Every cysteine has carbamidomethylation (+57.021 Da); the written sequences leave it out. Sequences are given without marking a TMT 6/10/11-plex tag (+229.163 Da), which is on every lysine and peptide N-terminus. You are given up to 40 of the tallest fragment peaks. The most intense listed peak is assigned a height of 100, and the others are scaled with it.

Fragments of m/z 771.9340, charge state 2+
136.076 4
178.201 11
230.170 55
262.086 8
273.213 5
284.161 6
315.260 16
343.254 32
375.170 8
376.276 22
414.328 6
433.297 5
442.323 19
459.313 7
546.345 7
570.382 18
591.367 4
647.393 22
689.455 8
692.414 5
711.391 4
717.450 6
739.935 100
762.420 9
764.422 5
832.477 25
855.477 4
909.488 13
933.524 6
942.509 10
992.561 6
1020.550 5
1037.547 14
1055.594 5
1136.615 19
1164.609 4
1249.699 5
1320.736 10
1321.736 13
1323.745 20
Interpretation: LVQFDTSM[Oxidation]K
Estimated confidence: 0.99
Runners-up: n/a
Calculated mass: 1541.8529 Da
Share of listed intensity explained: 76%
Bonds covered: 8 of 8
From protein: Mitochondrial amidoxime reducing component 2 (Mtarc2, Q922Q1)
Location: 179-187
Organism: Mus musculus
Measured neutral mass: 1541.853 Da
Residues whose order the peaks leave open: none
Interpreted peaks:
136.076 4 ?
178.201 11 ?
230.170 55 whole tag
262.086 8 ?
273.213 5 ?
284.161 6 ?
315.260 16 a1
343.254 32 b1
375.170 8 ?
376.276 22 y1
414.328 6 a2
433.297 5 ?
442.323 19 b2
459.313 7 y2-CH4SO
546.345 7 y3-CH4SO
570.382 18 b3
591.367 4 ?
647.393 22 y4-CH4SO
689.455 8 a4
692.414 5 ?
711.391 4 y4
717.450 6 b4
739.935 100 p-CH4SO++
762.420 9 y5-CH4SO
764.422 5 ?
832.477 25 b5
855.477 4 ?
909.488 13 y6-CH4SO
933.524 6 b6
942.509 10 ?
992.561 6 a7
1020.550 5 b7
1037.547 14 y7-CH4SO
1055.594 5 ?
1136.615 19 y8-CH4SO
1164.609 4 ?
1249.699 5 ?
1320.736 10 ?
1321.736 13 ?
1323.745 20 ?

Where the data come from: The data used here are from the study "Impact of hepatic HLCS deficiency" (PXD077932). Taxonomy: Mus musculus. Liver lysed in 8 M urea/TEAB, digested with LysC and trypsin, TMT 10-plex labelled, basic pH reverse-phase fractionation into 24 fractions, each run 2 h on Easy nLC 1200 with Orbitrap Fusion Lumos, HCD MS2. Conditions of this sample: run type: fraction series; material: liver; genotype: Hlcs floxed; time: 24 h fasted; tmt mix: eGFP-injected control and iCre-injected Hlcs liver knockout; fraction: 4. The proteins had been digested by trypsin. Run on Orbitrap Fusion Lumos, fragmented with HCD.